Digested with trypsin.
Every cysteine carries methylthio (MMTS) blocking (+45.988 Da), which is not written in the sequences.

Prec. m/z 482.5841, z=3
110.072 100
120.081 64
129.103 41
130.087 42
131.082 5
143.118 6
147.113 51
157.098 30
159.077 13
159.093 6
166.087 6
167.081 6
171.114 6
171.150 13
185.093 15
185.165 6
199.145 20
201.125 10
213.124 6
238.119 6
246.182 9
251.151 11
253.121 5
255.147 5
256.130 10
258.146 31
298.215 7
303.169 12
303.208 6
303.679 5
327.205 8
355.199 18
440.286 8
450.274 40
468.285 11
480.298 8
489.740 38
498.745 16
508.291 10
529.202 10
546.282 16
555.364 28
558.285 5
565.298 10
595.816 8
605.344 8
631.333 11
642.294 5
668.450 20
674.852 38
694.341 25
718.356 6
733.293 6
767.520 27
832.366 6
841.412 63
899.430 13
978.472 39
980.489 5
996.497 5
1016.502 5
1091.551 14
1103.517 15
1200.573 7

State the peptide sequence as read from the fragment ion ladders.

Precursor at m/z 482.5841 and 3+, hence neutral mass 1444.730 Da.

y series | from C-terminus | start H2O + H+ (19.018):
y1 147.113: +128.095 = K
y2 246.182: +99.069 = V
y4 450.274: +204.092 = a gap (could be F + G, in either order)
y5 565.298: +115.024 = D
y6 694.341: +129.043 = E
y7 841.412: +147.071 = F
y8 978.472: +137.060 = H
y9 1091.551: +113.079 = L/I
MH+ exceeds the last y ion by 354.19, corresponding to a gap (residues unknown)

For the b series, read from the N-terminus and start from a proton (1.007):
b2 185.093: +184.086 = a gap (could be P + S, in either order)
b3 256.130: +71.037 = A
b4 355.199: +99.069 = V
b5 468.285: +113.086 = L/I
b6 605.344: +137.059 = H
b? 1200.573: +595.229 = a gap (residues unknown)
Last b ion to MH+ minus water: 227.15 = a gap (could be A + R, or K + V, in either order)

The steps fix [gap 184.086]AVLHFED[gap 204.092]VK, where a mass stands for residues that they leave open. Read L as L or I.

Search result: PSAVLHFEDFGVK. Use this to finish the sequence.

184.086 Da is PS, whose residues add up to 184.085.
204.092 Da is FG, whose residues add up to 204.090.
Peptide mass: 1444.735 Da (calculated).

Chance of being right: 0.99
Interpreted peaks: 110.072 -> imm(H), 120.081 -> imm(F), 129.103 -> y1-H2O+, 130.087 -> y1-NH3+, 131.082 -> int(SA-CO), 143.118 -> int(AV-CO), 147.113 -> y1+, 157.098 -> a2+, 159.077 -> int(SA), 167.081 -> b2-H2O+, 171.114 -> int(AV), 185.093 -> b2+, 238.119 -> b3-H2O+, 246.182 -> y2+, 251.151 -> int(LH), 256.130 -> b3+, 258.146 -> int(SAV), 327.205 -> a4+, 355.199 -> b4+, 440.286 -> a5+, 450.274 -> y4+, 468.285 -> b5+, 489.740 -> y8++, 498.745 -> b9++, 546.282 -> y9++, 565.298 -> y5+, 595.816 -> y10++, 605.344 -> b6+, 631.333 -> y11++, 674.852 -> y12++, 694.341 -> y6+, 841.412 -> y7+, 978.472 -> y8+, 1091.551 -> y9+, 1200.573 -> b11+